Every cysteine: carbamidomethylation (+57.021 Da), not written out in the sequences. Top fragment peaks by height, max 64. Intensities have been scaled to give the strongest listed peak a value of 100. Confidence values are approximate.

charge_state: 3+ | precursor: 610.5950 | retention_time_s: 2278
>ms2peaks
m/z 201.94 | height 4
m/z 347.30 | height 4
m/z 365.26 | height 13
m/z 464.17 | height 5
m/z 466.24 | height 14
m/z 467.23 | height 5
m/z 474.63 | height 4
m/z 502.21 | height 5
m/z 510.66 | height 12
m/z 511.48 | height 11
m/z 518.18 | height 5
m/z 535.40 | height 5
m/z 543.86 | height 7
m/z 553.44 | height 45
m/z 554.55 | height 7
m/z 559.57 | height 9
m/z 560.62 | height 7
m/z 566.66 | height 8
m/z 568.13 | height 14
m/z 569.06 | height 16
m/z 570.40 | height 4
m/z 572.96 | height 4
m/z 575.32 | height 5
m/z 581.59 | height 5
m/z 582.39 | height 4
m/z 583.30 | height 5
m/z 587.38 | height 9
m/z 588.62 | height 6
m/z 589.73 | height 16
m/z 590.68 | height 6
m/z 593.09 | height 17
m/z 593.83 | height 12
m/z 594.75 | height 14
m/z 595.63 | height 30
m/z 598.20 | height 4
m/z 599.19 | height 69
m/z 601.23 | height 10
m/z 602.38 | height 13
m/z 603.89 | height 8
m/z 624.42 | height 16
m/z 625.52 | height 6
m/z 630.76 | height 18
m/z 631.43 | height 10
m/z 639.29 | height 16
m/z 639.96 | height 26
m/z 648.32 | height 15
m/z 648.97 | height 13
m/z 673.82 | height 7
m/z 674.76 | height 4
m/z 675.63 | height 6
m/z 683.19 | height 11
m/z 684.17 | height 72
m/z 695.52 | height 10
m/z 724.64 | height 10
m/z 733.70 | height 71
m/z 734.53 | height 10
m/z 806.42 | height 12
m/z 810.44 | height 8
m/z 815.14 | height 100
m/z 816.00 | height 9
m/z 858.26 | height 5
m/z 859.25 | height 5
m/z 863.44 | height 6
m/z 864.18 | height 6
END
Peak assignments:
466.24	y3 +YQR
553.44	y4 +S
624.42	y5 +A
695.52	y6 +A
810.44	y7 +D
648.32	y11^2
684.17	y12^2 +A
733.70	y13^2 +V
815.14	y14^2 +Y
365.26	b3 +NSY
464.17	b4 +V
510.66	b9^2
603.89	b11^2 +DA
683.19	b13^2 +AS
347.30	b3-H2O
575.32	b6-NH3
559.57	b10-H2O^2
639.29	b12^2 or y11-H2O^2
467.23	y3 isotope
554.55	y4 isotope
625.52	y5 isotope
Potential peptides:
1) NSYVAGQYDDAASYQR with a sodium ion in place of a proton (+21.982 Da) (unlocalised) (prob. 0.90)
Source protein: Glucose-6-phosphate 1-dehydrogenase (G6PD, P11413)
Neutral mass: 1828.763 Da

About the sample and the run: Derived from Homo sapiens. The protease used was trypsin. Instrument = LTQ Orbitrap; fragmentation = CID. Low-resolution MS/MS; allow 0.5 m/z on fragment masses.